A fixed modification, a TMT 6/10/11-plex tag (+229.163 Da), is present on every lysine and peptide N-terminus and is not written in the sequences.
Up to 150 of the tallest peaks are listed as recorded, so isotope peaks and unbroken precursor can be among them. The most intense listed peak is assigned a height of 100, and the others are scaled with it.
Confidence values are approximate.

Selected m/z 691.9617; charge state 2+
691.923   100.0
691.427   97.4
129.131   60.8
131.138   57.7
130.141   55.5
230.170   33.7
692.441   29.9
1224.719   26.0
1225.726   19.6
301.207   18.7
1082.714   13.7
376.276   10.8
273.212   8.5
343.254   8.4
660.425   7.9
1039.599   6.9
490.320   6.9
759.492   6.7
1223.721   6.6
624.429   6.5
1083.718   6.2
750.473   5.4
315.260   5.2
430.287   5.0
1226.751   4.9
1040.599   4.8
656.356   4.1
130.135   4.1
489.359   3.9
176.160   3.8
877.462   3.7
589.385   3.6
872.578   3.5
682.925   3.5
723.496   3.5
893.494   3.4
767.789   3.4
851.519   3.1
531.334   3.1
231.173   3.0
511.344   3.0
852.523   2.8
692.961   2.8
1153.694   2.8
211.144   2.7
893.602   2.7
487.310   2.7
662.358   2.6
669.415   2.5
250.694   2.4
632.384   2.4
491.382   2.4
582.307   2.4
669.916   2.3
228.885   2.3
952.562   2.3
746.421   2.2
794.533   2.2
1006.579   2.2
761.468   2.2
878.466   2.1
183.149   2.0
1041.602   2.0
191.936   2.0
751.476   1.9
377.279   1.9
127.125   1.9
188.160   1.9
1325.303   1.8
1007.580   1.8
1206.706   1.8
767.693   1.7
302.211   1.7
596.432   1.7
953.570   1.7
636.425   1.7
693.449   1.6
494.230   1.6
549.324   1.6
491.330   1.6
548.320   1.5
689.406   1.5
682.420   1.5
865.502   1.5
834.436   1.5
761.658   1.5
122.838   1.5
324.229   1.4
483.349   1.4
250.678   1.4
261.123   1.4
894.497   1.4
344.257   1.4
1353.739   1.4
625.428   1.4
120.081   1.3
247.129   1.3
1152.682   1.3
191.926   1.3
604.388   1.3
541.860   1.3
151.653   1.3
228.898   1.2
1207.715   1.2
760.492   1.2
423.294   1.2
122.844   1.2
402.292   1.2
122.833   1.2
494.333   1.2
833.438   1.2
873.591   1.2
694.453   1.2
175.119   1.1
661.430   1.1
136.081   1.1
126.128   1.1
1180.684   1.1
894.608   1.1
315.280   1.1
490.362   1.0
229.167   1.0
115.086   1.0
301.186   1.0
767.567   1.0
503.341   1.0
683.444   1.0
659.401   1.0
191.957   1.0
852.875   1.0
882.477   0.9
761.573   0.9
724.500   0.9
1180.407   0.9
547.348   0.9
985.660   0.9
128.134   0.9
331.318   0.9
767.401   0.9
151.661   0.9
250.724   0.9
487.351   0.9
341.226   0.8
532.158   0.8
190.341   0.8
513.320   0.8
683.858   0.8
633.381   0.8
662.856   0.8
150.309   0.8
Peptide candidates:
  APIIVAVNK	confident, 99%
Mods: only the fixed ones | Theoretical neutral mass: 1381.9063 Da | Precursor error: +1.9 ppm | Backbone bonds with an ion: 8 of 8 | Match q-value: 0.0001 | From protein: Translation initiation factor IF-2 (infB, A0AAP7FWB1) | Protein positions: 535-543 | Protein's organism: Lacticaseibacillus rhamnosus | Observed mass: 1381.909 Da | Order not fixed by the main ion series: none
Assigned peaks: 126.128 is reporter ion | 127.125 is reporter ion | 128.134 is reporter ion | 129.131 is reporter ion | 130.135 is reporter ion | 130.141 is reporter ion | 131.138 is reporter ion | 230.170 is tag ion | 231.173 is tag ion 13C | 273.212 is a1+ | 301.207 is b1+ | 302.211 is b1+ 13C | 324.229 is int(PII) | 376.276 is y1+ | 377.279 is y1+ 13C | 423.294 is int(PIIV) | 483.349 is a3+ | 490.320 is y2+ | 494.333 is int(PIIVA) | 511.344 is b3+ | 541.860 is y8++ | 589.385 is y3+ | 596.432 is a4+ | 624.429 is b4+ | 625.428 is b4+ 13C | 660.425 is y4+ | 661.430 is y4+ 13C | 683.444 is precursor-NH3++ | 723.496 is b5+ | 724.500 is b5+ 13C | 759.492 is y5+ | 760.492 is y5+ 13C | 794.533 is b6+ | 872.578 is y6+ | 893.602 is b7+ | 894.608 is b7+ 13C | 985.660 is y7+ | 1082.714 is y8+ | 1083.718 is y8+ 13C

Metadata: Taxonomy: Lacticaseibacillus rhamnosus. Sample details: strain: BS-Pro-8 (KCTC 15876BP); material: bacterial vesicles (extracellular vesicles and cell-derived vesicles, pooled); method: TMT 6-plex, nano-LC C18, Orbitrap Exploris 480; tmt channels: extracellular vesicles and cell-derived vesicles. The digest was prepared with trypsin. The fragments were produced by HCD.